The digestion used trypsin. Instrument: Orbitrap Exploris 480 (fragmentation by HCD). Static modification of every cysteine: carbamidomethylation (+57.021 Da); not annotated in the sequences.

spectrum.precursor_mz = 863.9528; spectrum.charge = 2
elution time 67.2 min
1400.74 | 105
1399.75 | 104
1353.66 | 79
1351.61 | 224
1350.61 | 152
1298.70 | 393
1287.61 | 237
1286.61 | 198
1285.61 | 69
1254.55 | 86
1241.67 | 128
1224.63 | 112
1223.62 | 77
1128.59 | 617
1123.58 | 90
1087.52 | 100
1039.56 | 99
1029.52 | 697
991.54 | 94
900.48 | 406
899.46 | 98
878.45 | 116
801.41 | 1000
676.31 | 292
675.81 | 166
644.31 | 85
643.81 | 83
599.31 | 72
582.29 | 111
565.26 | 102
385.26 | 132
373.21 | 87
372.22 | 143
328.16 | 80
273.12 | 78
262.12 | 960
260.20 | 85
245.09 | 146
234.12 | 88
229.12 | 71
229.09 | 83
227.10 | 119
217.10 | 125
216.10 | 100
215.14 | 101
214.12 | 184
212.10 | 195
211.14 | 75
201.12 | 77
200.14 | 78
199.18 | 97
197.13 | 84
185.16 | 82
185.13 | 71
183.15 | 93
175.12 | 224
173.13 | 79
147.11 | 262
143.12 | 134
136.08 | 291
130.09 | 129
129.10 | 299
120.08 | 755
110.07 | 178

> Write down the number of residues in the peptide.
The peptide is 16 residues long.

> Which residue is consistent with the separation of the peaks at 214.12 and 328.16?
The separation is 114.04, consistent with asparagine (N) at residue mass 114.04.

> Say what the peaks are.
801.41 [y7], 1029.52 [y9], 1128.59 [y10], 900.48 [y8], 1298.70 [y12], 175.12 [y1], 214.12 [b2], 385.26 [y3], 1241.67 [y11], 582.29 [b6-NH3], 1399.75 [y13], 328.16 [b3], 273.12 [int NTG], 599.31 [b6]

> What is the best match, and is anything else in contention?
VNNTGLVEVPMGMPLR
Estimated confidence: 99%